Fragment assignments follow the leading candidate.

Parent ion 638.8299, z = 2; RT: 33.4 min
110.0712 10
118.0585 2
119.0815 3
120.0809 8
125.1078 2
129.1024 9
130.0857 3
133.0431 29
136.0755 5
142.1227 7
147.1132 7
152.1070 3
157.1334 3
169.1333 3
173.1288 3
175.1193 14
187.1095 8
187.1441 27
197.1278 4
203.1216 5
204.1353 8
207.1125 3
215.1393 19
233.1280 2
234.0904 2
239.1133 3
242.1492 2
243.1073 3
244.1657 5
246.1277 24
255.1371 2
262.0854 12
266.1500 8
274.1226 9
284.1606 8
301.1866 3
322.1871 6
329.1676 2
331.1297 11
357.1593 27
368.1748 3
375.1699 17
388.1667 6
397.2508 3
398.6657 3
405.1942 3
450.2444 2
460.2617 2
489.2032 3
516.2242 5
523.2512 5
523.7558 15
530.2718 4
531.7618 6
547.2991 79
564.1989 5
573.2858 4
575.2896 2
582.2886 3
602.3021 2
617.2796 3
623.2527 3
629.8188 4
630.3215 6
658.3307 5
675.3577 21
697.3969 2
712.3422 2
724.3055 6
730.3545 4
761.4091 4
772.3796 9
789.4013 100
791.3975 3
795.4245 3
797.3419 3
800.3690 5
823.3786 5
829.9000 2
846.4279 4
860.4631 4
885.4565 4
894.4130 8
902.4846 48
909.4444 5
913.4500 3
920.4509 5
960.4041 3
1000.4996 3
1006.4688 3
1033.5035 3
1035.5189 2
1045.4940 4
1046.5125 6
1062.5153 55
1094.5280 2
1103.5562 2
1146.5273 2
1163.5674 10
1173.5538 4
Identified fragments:
- Imm-F, 120.08
- Imm-C(cam), 133.04
- y1, 175.12
- a2, 187.14
- b2-H2O, 197.13
- b2, 215.14
- int. TC[Carbamidomethyl]-CO, 234.09
- int. NQ, 243.11
- int. C[Carbamidomethyl]I-CO, 246.13
- int. TC[Carbamidomethyl], 262.09
- int. C[Carbamidomethyl]I, 274.12
- y2, 322.19
- b3-H2O, 357.16
- b3, 375.17
- int. C[Carbamidomethyl]IN, 388.17
- y3, 450.24
- int. C[Carbamidomethyl]INQ, 516.22
- y8-NH3^2, 523.25
- y4-NH3, 530.27
- y8^2, 531.76
- y4, 547.30
- y9-H2O^2, 573.29
- y9^2, 582.29
- b5, 602.30
- precursor-H2O^2, 629.82
- precursor-H2O^2 M+1, 630.32
- y5-NH3, 658.33
- y5, 675.36
- b6-H2O, 712.34
- b6, 730.35
- y6-NH3, 772.38
- y6, 789.40
- y7-NH3, 885.46
- y7, 902.48
- y8-NH3, 1045.49
- y8, 1062.52
- y9-NH3, 1146.53
- y9, 1163.57
Hits:
- LTC[Carbamidomethyl]INQPQFR 99%
Modified residues: carbamidomethylation on C3 | Molecular formula: C55H89N17O16S | Calculated mass: 1275.6394 Da | Precursor error: +4.6 ppm | Backbone bonds with an ion: 9 of 9 | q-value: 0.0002 | Protein: Elongation factor 1-gamma (Eef1g, Q9D8N0) | Species: Mus musculus | Observed mass: 1275.645 Da | Cleavage: one end was not made by the enzyme

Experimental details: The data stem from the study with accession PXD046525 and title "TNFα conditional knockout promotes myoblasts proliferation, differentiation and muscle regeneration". Organism: Mus musculus. Experimental condition: material: primary myoblasts; genotype: floxed control (Tnf flox); time: 2 days differentiation; extract: cytoplasmic protein fraction. The digest was prepared with trypsin. The fragmentation method was HCD, and the measurements were made on Orbitrap Exploris 480.